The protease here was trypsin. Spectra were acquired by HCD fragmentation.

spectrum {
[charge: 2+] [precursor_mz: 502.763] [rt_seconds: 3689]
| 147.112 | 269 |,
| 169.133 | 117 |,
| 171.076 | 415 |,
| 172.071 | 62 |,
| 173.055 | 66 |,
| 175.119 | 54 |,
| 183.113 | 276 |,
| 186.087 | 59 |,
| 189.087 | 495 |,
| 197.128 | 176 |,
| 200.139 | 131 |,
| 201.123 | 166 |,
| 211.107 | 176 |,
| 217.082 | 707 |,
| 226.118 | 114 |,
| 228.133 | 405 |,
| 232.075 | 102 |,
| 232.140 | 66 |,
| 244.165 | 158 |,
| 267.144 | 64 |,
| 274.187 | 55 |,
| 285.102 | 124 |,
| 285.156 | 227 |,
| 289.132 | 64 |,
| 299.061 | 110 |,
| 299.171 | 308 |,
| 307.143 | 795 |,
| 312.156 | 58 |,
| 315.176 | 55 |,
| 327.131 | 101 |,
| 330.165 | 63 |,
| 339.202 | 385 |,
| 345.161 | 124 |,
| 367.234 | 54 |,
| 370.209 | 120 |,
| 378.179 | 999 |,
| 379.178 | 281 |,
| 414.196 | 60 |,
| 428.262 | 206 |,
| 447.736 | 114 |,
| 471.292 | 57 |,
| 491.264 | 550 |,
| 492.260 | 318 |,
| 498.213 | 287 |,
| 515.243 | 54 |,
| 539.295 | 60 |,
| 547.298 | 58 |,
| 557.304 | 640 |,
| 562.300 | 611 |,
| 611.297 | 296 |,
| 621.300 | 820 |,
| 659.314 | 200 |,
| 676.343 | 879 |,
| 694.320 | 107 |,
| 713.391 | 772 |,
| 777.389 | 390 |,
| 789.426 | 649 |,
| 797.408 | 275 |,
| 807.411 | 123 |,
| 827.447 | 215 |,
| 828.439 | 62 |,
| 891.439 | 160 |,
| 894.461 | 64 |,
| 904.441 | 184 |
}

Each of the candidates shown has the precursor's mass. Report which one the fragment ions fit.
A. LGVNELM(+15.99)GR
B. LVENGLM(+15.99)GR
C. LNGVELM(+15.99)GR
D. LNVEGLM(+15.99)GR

Selected: C, LNGVELM(+15.99)GR. The matched b and y ions number 6 for A, 5 for B, 9 for C and 7 for D.

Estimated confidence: 0.99
Assigned peaks: 175.12 [y1], 232.14 [y2], 379.18 [y3], 492.26 [y4], 621.30 [y5], 777.39 [y7], 891.44 [y8], 228.13 [b2], 285.16 [b3], 315.18 [y3-CH4SO], 428.26 [y4-CH4SO], 557.30 [y5-CH4SO], 713.39 [y7-CH4SO], 211.11 [b2-NH3], 267.14 [b3-H2O], 200.14 [a2]